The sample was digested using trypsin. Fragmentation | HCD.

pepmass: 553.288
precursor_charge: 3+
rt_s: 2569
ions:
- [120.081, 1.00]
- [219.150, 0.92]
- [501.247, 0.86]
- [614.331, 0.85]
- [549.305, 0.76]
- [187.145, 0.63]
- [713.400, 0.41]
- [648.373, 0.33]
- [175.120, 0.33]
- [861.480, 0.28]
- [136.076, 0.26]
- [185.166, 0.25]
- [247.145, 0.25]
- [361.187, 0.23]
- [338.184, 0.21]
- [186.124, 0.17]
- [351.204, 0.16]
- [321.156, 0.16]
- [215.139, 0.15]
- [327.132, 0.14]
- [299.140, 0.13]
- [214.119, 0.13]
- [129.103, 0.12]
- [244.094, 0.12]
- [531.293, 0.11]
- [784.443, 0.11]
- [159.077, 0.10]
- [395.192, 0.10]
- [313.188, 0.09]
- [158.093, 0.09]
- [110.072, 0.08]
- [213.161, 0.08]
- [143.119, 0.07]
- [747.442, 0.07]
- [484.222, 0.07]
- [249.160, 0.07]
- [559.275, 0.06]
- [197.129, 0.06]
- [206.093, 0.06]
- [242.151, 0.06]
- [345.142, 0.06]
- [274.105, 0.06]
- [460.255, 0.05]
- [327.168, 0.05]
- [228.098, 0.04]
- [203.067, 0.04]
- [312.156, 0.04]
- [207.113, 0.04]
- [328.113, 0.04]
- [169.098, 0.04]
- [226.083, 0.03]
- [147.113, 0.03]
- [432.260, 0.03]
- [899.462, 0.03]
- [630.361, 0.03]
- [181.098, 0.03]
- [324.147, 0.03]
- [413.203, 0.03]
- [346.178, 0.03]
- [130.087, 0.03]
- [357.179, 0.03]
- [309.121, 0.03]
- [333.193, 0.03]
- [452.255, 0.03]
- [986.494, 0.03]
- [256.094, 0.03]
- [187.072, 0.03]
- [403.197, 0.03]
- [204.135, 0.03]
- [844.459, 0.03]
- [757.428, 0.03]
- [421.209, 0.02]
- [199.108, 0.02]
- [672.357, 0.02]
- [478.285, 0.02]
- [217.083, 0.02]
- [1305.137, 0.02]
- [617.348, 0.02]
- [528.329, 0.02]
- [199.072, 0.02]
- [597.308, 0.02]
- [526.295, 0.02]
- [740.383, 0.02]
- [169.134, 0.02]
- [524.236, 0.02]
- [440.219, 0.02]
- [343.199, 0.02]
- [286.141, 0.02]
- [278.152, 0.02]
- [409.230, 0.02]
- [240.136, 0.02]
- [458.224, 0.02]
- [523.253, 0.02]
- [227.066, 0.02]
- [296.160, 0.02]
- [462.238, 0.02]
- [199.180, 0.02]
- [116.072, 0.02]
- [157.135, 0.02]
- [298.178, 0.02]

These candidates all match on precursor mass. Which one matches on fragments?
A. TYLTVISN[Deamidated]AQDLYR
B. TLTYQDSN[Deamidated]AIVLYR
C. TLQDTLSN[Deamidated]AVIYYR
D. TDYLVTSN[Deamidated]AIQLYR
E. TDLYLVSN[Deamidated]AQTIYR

C. Matched b and y ions stand at 3 for A, 3 for B, 13 for C, 3 for D and 3 for E.

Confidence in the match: 99%
Matched peaks:
ion	m/z
immonium Y	136.076
y(1)-NH3	158.093
y(1)	175.120
a(2)	187.145
b(2)-H2O	197.129
b(2)	215.139
int(SN[Deamidated]A-H2O)	256.094
int(SN[Deamidated]A)	274.105
int(N[Deamidated]AV)	286.141
y(2)-NH3	321.156
int(QDT-H2O)	327.132
y(2)	338.184
b(3)	343.199
int(QDT)	345.142
int(LQD)	357.179
b(4)-H2O	440.219
b(4)	458.224
y(3)-NH3	484.222
y(3)	501.247
b(5)	559.275
y(4)-NH3	597.308
y(4)	614.331
b(6)	672.357
y(5)	713.400
y(6)	784.443
y(7)	899.462
y(8)	986.494